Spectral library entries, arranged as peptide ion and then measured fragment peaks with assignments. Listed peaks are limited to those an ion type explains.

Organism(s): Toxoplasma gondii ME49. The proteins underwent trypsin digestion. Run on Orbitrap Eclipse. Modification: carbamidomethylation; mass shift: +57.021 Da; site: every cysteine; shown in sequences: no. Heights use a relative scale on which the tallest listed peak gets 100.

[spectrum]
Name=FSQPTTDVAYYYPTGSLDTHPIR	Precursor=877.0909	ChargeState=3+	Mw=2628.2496
ProductMz  Intensity  annotation
110.071    3          imm(H)
120.080    24         imm(F)
136.075    49         imm(Y)
171.113    4          internal VA
175.119    13         y(1)
181.097    6          internal PT-H2O
199.108    9          internal PT
201.123    4          internal SL
217.098    4          b(2)-H2O
235.108    5          b(2)
345.156    15         b(3)-H2O
368.233    4          y(3)-NH3
385.255    14         y(3)
415.183    21         internal PTTD
514.252    10         internal PTTDV
585.286    11         internal PTTDVA
597.317    24         y(11)++
623.362    23         y(5)
678.850    7          y(12)++
738.394    9          y(6)
851.477    6          y(7)
995.527    17         y(9)
1096.576   21         y(10)
1110.510   5          b(10)
1175.621   5          y(11)-H2O
1176.621   7          y(11)-H2O isotope
1193.631   100        y(11)
1356.695   29         y(12)
1519.753   15         y(13)
1682.814   10         y(14)
Probability: 99%